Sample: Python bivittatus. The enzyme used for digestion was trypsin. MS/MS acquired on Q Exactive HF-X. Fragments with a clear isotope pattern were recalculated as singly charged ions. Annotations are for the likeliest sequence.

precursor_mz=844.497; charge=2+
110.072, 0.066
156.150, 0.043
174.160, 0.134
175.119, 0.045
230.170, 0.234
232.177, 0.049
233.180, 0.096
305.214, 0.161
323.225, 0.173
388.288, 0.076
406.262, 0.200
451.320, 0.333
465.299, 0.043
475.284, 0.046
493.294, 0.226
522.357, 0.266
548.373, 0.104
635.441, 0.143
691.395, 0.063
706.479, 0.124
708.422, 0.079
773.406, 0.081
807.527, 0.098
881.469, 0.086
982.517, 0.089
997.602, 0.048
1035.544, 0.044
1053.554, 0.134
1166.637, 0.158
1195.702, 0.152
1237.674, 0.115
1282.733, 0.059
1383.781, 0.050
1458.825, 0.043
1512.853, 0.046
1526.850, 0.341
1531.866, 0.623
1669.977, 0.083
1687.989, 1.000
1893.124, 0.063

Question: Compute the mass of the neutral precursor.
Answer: The m/z less the proton mass (1.00728), all multiplied by 2, is 1686.979 Da.

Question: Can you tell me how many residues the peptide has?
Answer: It has 10 residues.

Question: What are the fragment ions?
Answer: p = 1687.989 | y1 = 451.320 | y2 = 522.357 | b2 = 493.294 | b1 = 406.262 | whole tag = 305.214 | b8 = 1166.637 | y8 = 1195.702 | y3 = 635.441 | b7 = 1053.554 | y4 = 706.479 | b9 = 1237.674 | y5 = 807.527 | b6 = 982.517 | b5 = 881.469 | b4 = 691.395 | y9 = 1282.733 | y6 = 997.602 | b2-H2O = 475.284 | b7-H2O = 1035.544 | a2 = 465.299

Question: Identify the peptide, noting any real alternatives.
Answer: [TMTpro]-TSPTW[Trp->Kynurenin]TALAK[TMTpro] 0.90

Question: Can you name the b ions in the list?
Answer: b1, b2, b4, b5, b6, b7, b8 and b9.

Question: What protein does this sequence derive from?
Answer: Sodium/potassium-transporting ATPase subunit alpha (LOC103054113, A0A9F2R4B3), residues 383 to 392.

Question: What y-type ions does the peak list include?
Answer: y1, y2, y3, y4, y5, y6, y8 and y9.